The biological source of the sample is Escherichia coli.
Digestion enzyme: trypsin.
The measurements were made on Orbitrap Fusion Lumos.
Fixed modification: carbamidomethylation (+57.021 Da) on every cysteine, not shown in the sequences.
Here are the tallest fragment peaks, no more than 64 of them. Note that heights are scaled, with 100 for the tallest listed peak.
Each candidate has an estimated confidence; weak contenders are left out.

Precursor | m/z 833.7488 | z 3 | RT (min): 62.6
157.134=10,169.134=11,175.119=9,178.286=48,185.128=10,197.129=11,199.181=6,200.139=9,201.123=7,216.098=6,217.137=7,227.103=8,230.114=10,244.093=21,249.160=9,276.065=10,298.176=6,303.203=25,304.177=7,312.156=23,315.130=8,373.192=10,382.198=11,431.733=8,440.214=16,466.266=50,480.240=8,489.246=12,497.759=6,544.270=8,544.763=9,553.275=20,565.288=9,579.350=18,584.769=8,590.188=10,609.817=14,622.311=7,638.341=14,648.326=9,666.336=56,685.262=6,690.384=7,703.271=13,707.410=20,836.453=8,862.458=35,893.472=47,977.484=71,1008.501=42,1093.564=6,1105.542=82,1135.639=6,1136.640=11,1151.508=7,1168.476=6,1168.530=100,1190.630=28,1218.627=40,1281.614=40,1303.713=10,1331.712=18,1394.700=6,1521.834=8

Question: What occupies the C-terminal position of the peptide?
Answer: Lysine, written K.

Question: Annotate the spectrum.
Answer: y3 +GVK at 303.203, y4 +Y at 466.266, y5 +I at 579.350, y6 +Q at 707.410, y7 +E at 836.453, y8 +G at 893.472, y9 +D at 1008.501, y10 +C at 1168.530, y10^2 at 584.769, y11 +L at 1281.614, y12 +L at 1394.700, b2 +FR at 304.177, b4 +FN at 565.288, b5 +T at 666.336, b6^2 +P at 382.198, b7 +V at 862.458, b7^2 at 431.733, b8 +D at 977.484, b8^2 at 489.246, b9 +Q at 1105.542, b9^2 at 553.275, b10 +L at 1218.627, b10^2 at 609.817, b11 +L at 1331.712, y6-NH3 at 690.384, y10-NH3 at 1151.508, b5-H2O at 648.326, b6-H2O^2 at 373.192, b8-H2O^2 at 480.240, b9-H2O^2 at 544.270, b9-NH3^2 at 544.763, a5 at 638.341, a10 at 1190.630, a11 at 1303.713, int. PV-CO at 169.134, int. PV at 197.129, int. NT at 216.098, int. DQ at 244.093, int. CD at 276.065, int. TPV at 298.176, int. PVD at 312.156, int. GEQ at 315.130, int. PVDQ at 440.214

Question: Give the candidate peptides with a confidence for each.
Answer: FRFNTPVDQLLCDGEQIYGVK [0.99]

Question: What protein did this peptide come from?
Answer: D-amino acid dehydrogenase (dadA, P0A6J7), residues 218 to 238.

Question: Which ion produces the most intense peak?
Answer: Peak m/z 1168.530 -> y10: the last 10 residues (CDGEQIYGVK), charge 1+.